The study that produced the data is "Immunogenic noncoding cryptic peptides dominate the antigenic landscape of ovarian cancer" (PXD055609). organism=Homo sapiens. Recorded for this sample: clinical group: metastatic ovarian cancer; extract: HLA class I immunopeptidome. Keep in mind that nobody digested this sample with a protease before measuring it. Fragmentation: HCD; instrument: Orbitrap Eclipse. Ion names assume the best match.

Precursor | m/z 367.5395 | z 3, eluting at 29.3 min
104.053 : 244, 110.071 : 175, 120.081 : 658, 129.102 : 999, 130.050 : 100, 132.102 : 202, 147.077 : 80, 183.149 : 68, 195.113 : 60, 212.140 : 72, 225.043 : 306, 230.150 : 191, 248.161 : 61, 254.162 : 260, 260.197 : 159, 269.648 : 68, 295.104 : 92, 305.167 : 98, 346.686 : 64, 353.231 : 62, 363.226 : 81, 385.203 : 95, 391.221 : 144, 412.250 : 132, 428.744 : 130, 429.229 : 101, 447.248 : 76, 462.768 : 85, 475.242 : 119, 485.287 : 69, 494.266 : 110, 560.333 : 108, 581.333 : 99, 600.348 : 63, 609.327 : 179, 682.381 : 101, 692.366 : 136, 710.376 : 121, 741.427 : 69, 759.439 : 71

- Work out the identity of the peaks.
  132.102 (y(1) +L); 260.197 (y(2) +K); 485.287 (y(8) 2+); 385.203 (b(3) +MPR); 391.221 (int. PRH); 609.327 (int. PRHFA); 710.376 (int. PRHFAT); 104.053 (imm(M)); 110.071 (imm(H)); 120.081 (imm(F))

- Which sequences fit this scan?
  {"MPRHFATKL": "99%"}

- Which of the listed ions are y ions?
  y1, y2 and y8.